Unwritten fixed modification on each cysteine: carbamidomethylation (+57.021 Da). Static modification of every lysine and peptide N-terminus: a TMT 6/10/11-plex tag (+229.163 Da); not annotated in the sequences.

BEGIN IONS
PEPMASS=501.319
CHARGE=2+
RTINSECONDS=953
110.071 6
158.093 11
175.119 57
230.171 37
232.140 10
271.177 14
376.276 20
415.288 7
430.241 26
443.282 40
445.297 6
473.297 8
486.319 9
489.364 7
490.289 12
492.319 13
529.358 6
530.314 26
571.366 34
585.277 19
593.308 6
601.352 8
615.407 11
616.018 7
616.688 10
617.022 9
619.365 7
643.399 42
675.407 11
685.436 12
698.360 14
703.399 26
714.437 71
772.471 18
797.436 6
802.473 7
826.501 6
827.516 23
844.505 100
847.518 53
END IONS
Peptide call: SGVGLALR (0.98)
Formula: C41[13C]4H81N12[15N]O12
Theoretical neutral mass: 1000.6232 Da
Share of listed intensity explained: 41%
Bonds covered: 6 of 7
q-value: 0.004
From protein: Uncharacterized protein (CHLRE_10g424450v5, A8ICB0)
Species: Chlamydomonas reinhardtii
Order not shown by the fragments: G2-V3
Identified fragments: 175.119 is y1, 685.436 is y7, 473.297 is b3, 530.314 is b4, 643.399 is b5, 714.437 is b6, 827.516 is b7, 158.093 is y1-NH3, 271.177 is y2-NH3, 445.297 is a3, 615.407 is a5, 492.319 is precursor-H2O^2+, 230.171 is cleaved tag
Probably co-isolated: GGVPYVITHDGR, charge 3, m/z 500.61; its peaks: 232.140 is y2, 443.282 is b3, 585.277 is y5, 698.360 is y6, 703.399 is b5

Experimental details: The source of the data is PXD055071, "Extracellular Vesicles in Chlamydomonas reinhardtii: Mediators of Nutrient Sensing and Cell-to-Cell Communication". Taxonomy: Chlamydomonas reinhardtii. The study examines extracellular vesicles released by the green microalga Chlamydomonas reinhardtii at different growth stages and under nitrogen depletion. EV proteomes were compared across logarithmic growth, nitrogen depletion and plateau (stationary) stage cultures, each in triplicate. Sample conditions: material: extracellular vesicles from culture medium. The peptides come from proteins digested with trypsin. Which instrument and fragmentation? Orbitrap Fusion and HCD.